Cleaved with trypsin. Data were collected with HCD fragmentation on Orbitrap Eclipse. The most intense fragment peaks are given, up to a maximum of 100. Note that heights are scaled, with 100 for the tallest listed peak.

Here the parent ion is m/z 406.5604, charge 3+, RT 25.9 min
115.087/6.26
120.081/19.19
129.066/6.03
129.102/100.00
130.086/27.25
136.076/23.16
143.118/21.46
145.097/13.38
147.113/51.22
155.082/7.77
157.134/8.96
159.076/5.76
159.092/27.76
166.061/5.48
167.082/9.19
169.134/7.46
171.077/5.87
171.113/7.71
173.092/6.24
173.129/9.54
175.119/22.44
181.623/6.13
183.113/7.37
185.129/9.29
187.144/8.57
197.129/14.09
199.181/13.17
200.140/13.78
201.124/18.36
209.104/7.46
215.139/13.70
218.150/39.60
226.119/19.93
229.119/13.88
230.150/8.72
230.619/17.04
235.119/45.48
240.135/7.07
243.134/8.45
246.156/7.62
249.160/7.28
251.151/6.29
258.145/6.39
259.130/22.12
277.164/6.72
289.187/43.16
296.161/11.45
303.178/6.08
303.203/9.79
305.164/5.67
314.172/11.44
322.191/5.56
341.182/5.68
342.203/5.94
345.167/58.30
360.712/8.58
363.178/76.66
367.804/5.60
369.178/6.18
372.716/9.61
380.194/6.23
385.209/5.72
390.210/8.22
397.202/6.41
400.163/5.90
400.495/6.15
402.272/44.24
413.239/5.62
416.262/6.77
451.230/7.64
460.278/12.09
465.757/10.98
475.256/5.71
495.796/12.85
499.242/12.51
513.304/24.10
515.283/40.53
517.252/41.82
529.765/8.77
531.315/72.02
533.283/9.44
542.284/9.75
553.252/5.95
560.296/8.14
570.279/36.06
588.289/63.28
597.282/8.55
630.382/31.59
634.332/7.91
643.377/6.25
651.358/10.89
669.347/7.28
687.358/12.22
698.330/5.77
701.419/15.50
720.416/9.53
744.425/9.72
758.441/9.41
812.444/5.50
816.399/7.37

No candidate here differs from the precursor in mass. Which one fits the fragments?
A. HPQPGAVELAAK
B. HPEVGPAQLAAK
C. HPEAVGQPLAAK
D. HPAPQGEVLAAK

Answer: A
Tally of matched b and y ions: 17 for A, 7 for B, 7 for C and 9 for D.

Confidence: near certain, 99%
Ions assigned: 129.066 (internal GA), 129.102 (y1-H2O), 130.086 (y1-NH3), 143.118 (internal AV-CO), 145.097 (y3++), 147.113 (y1), 155.082 (internal PG), 157.134 (internal LA-CO), 171.113 (internal AV), 185.129 (internal LA), 200.140 (y2-H2O), 201.124 (y2-NH3), 215.139 (internal EL-CO), 218.150 (y2), 226.119 (internal PQ), 229.119 (internal VE), 230.619 (b4++), 235.119 (b2), 243.134 (internal EL), 259.130 (b5++), 289.187 (y3), 296.161 (internal ELA-H2O), 314.172 (internal ELA), 342.203 (internal VEL), 345.167 (b3-H2O), 363.178 (b3), 380.194 (internal PQPG), 385.209 (internal ELAA), 402.272 (y4), 413.239 (internal AVEL), 451.230 (internal PQPGA), 499.242 (b5-H2O), 513.304 (y5-H2O), 517.252 (b5), 531.315 (y5), 560.296 (a6), 570.279 (b6-H2O), 588.289 (b6), 630.382 (y6), 669.347 (b7-H2O), 687.358 (b7), 701.419 (y7), 758.441 (y8), 816.399 (b8)